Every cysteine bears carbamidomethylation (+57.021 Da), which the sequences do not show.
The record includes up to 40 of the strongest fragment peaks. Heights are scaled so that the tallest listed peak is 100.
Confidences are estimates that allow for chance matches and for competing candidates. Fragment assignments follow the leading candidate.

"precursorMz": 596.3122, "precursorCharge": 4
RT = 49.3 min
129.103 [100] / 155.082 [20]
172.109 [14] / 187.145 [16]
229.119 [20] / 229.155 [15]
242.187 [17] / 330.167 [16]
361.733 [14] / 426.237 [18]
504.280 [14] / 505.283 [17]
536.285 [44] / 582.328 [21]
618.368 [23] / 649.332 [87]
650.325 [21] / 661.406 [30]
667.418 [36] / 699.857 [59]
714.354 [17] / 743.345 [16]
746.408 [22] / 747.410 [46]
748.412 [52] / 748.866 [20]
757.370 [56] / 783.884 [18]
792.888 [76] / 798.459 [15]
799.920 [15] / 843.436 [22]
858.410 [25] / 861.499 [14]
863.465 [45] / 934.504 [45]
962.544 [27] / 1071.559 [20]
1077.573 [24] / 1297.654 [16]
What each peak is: 229.16 y2, 661.41 y5, 863.47 y7, 934.50 y8, 1071.56 y9, 536.29 y9^2, 1297.65 y11, 649.33 y11^2, 699.86 y12^2, 757.37 y13^2, 792.89 y14^2, 858.41 y15^2, 714.35 y20^3, 242.19 b2, 667.42 b7, 798.46 b8, 783.88 y14-H2O^2, 155.08 PG internal, 426.24 PGISA internal
Sequence: IKPGISAMADTPEHASDYLRPL
Match probability: 99%
PTMs: none | Calculated monoisotopic mass: 2381.2049 Da | Share of listed intensity explained: 55% | Source protein: Ectonucleoside triphosphate diphosphohydrolase 7 (ENTPD7, Q9NQZ7) | Precursor neutral mass: 2381.220 Da | Residues whose order the peaks leave open: I1-K2, P3-A7, P12-E13, S16-D17, Y18-R20, P21-L22

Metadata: The biological material was derived from Homo sapiens. Spectra were acquired by HCD fragmentation.